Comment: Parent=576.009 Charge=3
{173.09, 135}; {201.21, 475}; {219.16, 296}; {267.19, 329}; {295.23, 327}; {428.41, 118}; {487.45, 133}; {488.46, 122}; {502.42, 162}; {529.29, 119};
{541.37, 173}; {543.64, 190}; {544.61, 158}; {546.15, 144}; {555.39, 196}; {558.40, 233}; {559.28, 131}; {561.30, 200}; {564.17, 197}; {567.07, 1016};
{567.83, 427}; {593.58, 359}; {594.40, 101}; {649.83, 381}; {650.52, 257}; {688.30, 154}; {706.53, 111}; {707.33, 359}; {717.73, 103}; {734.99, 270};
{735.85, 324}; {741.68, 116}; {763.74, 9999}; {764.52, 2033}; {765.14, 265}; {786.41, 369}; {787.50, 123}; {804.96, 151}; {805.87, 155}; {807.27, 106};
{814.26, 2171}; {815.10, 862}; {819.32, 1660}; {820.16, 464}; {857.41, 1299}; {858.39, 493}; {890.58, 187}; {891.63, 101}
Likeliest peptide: VTGGLLVQDKDLGIIGK (confidence 99%)
Modifications: none; Monoisotopic mass: 1725.0036 Da; Explained intensity: 48%; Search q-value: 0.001
Peaks accounted for:
201.21 b2
593.58 y11²⁺
649.83 y12²⁺
734.99 y14²⁺
763.74 y15²⁺
814.26 y16²⁺

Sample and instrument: The study covers Bathymodiolus thermophilus and Bathymodiolus azoricus. Sample conditions: material: gill tissue. The digestion used trypsin. Fragment tolerance: 0.5 m/z.